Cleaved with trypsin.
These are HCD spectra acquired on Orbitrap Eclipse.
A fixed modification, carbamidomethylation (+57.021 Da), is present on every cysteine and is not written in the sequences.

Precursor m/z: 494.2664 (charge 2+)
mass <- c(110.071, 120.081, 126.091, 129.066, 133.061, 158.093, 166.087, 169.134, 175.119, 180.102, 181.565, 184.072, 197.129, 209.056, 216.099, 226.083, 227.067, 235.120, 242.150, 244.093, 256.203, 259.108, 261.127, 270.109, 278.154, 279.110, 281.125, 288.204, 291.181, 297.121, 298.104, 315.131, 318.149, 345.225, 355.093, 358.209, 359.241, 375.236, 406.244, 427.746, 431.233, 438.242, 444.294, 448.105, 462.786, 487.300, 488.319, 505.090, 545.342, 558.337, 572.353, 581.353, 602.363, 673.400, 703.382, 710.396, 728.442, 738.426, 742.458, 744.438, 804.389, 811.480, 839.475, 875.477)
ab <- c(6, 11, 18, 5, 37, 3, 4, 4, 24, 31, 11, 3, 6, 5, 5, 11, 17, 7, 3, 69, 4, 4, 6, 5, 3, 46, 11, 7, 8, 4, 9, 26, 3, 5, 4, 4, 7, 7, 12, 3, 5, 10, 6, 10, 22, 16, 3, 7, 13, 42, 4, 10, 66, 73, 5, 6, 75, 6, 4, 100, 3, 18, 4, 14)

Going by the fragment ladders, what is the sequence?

Since the precursor at m/z 494.2664 has charge 2+, its neutral mass is 986.518 Da.

y-ion ladder, read starting at the C-terminus, from H2O plus a proton (19.018):
y1 175.119: +156.101 = R
y2 288.204: +113.085 = L/I
y3 375.236: +87.032 = S
y4 488.319: +113.083 = L/I
y5 545.342: +57.023 = G
y6 602.363: +57.021 = G
y7 673.400: +71.037 = A
y8 744.438: +71.038 = A
Whole peptide (MH+) minus the last y ion: 243.09 = maybe D + Q, or E + N, or G + W; order not shown

The b-ion series, read from the N-terminus, with a start of 1.007 (one proton):
b2 244.093: +243.086 = maybe D + Q, or E + N, or G + W; order not shown
b3 315.131: +71.038 = A

What the steps support is [243.086 Da]AAGGLSLR; they leave the rest open. I and L are not distinguished.

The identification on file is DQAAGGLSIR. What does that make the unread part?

243.086 = DQ (calculated 243.086)
Calculated mass 986.515 Da; observed 986.518 Da.

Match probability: 99%
Ions assigned: 175.119 y(1); 288.204 y(2); 375.236 y(3); 488.319 y(4); 545.342 y(5); 602.363 y(6); 673.400 y(7); 744.438 y(8); 244.093 b(2); 315.131 b(3); 158.093 y(1)-NH3; 358.209 y(3)-NH3; 427.746 y(9)-H2O++; 226.083 b(2)-H2O; 227.067 b(2)-NH3; 297.121 b(3)-H2O; 298.104 b(3)-NH3; 216.099 a(2); 129.066 int(AG)